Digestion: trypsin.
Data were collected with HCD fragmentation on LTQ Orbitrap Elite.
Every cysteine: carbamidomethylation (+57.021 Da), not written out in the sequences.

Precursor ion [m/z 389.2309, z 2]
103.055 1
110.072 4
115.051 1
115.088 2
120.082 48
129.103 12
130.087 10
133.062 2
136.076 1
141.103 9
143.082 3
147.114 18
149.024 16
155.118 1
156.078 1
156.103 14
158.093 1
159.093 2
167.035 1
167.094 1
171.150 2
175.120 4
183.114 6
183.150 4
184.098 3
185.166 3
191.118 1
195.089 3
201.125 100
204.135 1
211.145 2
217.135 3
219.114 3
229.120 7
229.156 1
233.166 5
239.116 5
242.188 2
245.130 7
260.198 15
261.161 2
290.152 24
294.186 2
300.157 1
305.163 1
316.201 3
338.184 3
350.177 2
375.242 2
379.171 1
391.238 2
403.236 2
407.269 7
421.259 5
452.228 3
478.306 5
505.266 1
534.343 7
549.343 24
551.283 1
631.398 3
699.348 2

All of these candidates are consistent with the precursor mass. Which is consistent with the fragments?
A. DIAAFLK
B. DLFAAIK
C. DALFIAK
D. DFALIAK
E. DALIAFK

Best fit: A
Looking at matched b and y ions, we get 7 for A, 4 for B, 3 for C, 1 for D and 4 for E.

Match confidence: 0.99
What each peak is: y1 = 147.114, y2 = 260.198, y3 = 407.269, y4 = 478.306, y5 = 549.343, b2 = 229.120, b3 = 300.157, y1-H2O = 129.103, y1-NH3 = 130.087, y2-H2O = 242.188, a2 = 201.125, int AA-CO = 115.088, int AA = 143.082, int AF-CO = 191.118, int AF = 219.114, int FL-CO = 233.166, int FL = 261.161, int AAF = 290.152, int IAAF = 403.236, imm(F) = 120.082